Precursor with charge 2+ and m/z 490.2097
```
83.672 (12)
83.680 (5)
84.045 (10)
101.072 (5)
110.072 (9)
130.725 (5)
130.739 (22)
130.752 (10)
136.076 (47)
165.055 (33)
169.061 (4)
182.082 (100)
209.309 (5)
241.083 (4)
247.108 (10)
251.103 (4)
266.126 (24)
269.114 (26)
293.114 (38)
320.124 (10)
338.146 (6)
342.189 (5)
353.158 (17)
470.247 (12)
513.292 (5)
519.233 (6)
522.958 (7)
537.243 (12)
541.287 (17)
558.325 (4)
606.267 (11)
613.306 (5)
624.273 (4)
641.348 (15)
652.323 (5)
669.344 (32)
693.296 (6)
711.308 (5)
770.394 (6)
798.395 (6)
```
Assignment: HQSPSSSSY, almost certain
Modifications: none
Elemental formula: C40H58N12O17
Monoisotopic mass: 978.4043 Da
Matched intensity: 50%
Cleavages seen: 6 of 8
Observed mass: 978.405 Da
Residues whose order the peaks leave open: H1-Q2, P4-S5
Fragment annotation: y1 = 182.082, y2 = 269.114, b2 = 266.126, b3 = 353.158, b5 = 537.243, b6 = 624.273, b7 = 711.308, y2-18 = 251.103, b5-18 = 519.233, b6-18 = 606.267, b7-18 = 693.296, imm(Q-17) = 84.045, imm(Q) = 101.072, imm(H) = 110.072, imm(Y) = 136.076

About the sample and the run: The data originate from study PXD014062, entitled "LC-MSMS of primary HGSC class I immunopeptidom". In terms of species, the sample is from Homo sapiens. Conditions of this sample: material: ovarian tumor tissue; clinical group: high-grade serous ovarian carcinoma; extract: MHC class I immunoprecipitated peptides (W6/32). The spectra come from peptides that were not subjected to protease digestion. For these measurements the instrument was Q Exactive HF.